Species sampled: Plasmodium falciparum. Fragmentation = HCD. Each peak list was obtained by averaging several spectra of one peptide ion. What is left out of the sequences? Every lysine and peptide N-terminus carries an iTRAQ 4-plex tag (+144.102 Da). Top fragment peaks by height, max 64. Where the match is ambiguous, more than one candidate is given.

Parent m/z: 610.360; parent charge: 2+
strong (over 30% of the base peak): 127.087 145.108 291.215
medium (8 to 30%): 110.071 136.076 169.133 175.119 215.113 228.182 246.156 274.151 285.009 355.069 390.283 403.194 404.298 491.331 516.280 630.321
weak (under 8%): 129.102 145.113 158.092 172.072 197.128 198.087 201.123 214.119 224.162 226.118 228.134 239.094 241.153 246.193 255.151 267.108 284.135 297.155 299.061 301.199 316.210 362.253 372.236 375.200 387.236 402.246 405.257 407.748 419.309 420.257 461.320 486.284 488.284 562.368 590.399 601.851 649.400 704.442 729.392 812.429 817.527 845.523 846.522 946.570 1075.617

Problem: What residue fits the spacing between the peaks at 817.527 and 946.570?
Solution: The step is 129.043; glutamate (E) has residue mass 129.043 and matches it.

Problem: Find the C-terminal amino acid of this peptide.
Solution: That is lysine (K).

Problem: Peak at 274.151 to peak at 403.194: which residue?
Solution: The gap equals 129.043 and corresponds to glutamate (E), which has a residue mass of 129.043.

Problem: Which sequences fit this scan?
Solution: EELNVTVK (very high, 99%)

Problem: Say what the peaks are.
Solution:
- 145.108: tag ion
- 201.123: VT internal
- 214.119: NV internal
- 228.134: LN internal
- 246.156: a1
- 274.151: b1
- 291.215: y1
- 375.200: a2
- 390.283: y2
- 403.194: b2
- 488.284: a3
- 491.331: y3
- 516.280: b3
- 590.399: y4
- 601.851: p-NH3 2+
- 630.321: b4
- 704.442: y5
- 729.392: b5
- 812.429: b6-H2O
- 817.527: y6
- 946.570: y7

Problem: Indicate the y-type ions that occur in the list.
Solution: y1, y2, y3, y4, y5, y6 and y7.

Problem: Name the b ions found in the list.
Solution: b1, b2, b3, b4 and b5.

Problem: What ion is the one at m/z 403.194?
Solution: It is b2 at m/z 403.194: the first 2 residues (EE), charge 1+.